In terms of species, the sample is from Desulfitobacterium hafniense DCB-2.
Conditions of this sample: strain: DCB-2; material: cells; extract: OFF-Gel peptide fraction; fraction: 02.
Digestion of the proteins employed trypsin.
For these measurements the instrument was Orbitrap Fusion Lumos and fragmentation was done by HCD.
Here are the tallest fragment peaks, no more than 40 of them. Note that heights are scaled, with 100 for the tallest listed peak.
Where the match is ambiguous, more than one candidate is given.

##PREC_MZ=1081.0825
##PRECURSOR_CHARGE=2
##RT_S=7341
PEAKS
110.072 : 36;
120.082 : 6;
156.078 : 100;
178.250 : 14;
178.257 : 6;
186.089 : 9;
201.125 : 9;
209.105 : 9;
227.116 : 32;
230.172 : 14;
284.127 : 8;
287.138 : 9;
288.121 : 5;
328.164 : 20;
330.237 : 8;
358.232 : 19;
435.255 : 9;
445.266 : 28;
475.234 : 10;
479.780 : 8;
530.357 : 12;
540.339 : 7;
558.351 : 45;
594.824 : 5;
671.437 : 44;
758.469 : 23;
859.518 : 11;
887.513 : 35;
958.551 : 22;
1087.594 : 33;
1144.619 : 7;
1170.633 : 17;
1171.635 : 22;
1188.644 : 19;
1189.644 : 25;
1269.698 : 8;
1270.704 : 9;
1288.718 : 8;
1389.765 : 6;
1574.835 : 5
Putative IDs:
  [TMT6plex]-QSIISEAETVTGQLFTAH	99%
Elemental formula: C92[13C]4H154N23[15N]O32
Explained intensity: 90%
Backbone bonds with an ion: 13 of 17
Explained peaks:
156.078 y1
558.351 b3
671.437 b4
110.072 immonium H
887.513 b6
1087.594 b8
227.116 y2
445.266 b2
1189.644 b9 M+1
758.469 b5
1171.635 b9-H2O M+1
958.551 b7
328.164 y3
358.232 b1
1188.644 b9
1170.633 b9-H2O
230.172 whole tag
530.357 a3
859.518 a6
475.234 y4
1270.704 b10-H2O M+1
287.138 int. TGQ
186.089 int. GQ
201.125 int. SI
209.105 y2-H2O
330.237 a1
1269.698 b10-H2O
540.339 b3-H2O
120.082 immonium F
288.121 int. SEA